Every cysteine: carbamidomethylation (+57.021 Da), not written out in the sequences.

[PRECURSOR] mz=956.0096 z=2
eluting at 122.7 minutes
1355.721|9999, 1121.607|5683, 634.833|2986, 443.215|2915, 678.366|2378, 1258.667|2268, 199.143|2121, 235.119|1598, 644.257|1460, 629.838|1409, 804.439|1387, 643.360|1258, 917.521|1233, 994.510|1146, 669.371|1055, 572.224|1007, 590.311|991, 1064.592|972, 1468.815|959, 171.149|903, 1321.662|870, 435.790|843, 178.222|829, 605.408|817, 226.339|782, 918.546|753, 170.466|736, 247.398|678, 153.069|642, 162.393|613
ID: VVEDLPHGFLTLAALCR
Confidence in the match: confident
Not ruled out: none found
Mods: only the fixed ones | Formula: C86H139N23O24S | Intensity explained: 72% | Bond coverage: 9 of 16 | From protein: Hormone-sensitive lipase (LIPE, Q05469) | Measured neutral mass: 1910.005 Da
Fragment matches: a2 at 171.149 | b2 at 199.143 | PH internal at 235.119 | b4 at 443.215 | y5 at 590.311 | y11(2+) at 629.838 | y12-H2O(2+) at 669.371 | y12(2+) at 678.366 | y7 at 804.439 | y8 at 917.521 | b9 at 994.510 | y9 at 1064.592 | y10 at 1121.607 | y11 at 1258.667 | y12 at 1355.721 | y13 at 1468.815

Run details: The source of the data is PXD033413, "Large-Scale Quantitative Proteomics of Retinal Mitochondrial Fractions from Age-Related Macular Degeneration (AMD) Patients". The sample was prepared from Homo sapiens. The protease here was trypsin. The mass spectrometer was Orbitrap Fusion Lumos.